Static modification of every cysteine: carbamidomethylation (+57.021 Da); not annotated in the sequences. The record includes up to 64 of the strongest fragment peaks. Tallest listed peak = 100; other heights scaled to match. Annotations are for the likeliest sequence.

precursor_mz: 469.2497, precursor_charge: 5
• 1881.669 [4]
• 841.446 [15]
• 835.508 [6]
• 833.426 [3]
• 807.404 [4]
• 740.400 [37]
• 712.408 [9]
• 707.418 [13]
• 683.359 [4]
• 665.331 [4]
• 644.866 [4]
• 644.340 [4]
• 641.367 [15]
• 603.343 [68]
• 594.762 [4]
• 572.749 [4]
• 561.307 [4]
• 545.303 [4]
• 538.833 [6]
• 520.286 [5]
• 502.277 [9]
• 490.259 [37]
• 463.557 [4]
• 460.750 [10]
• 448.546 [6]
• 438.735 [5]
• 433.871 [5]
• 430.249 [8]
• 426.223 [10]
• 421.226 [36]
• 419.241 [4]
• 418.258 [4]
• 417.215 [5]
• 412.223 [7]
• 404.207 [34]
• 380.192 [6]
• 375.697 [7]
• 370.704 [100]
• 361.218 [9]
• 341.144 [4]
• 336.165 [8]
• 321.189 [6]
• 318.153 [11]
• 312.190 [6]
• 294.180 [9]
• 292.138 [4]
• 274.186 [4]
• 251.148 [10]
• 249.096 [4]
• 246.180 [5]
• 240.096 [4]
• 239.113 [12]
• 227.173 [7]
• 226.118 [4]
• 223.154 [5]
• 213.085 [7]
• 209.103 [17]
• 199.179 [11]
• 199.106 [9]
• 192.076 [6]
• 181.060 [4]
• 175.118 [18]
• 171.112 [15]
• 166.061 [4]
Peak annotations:
mz,ion
246.18,y2 +VK
707.42,y6
835.51,y7 +K
418.26,y7 2+
538.83,y10 2+ +GAI
644.87,y12 2+ +PD
430.25,y12 3+
209.10,b2 +AH
419.24,b4 +PL
520.29,b5 +T
683.36,b6 +Y
502.28,b5-H2O
665.33,b6-H2O
Match: AHPLTYQQDPDGAIKPQHVVK, fairly high
Theoretical neutral mass: 2341.2179 Da | Mass error: -2.5 ppm | Bonds covered: 9 of 20 | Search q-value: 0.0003 | Residues the ladder does not order: A1-H2, P3-L4, Q7-D9, P10-D11, G12-I14, P16-V19, V20-K21

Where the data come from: The sample originates from Nitrospira moscoviensis. Sample details: run type: fraction series; strain: M-1; genome: NZ_CP011801.1; material: cells; medium: NOB mineral salts medium with nitrite; setting: membrane bioreactor, steady state; extract: soluble protein fraction, high pH reversed-phase fractionated; fraction: high pH fraction 4. The digesting enzyme was trypsin. For these measurements the instrument was Q Exactive.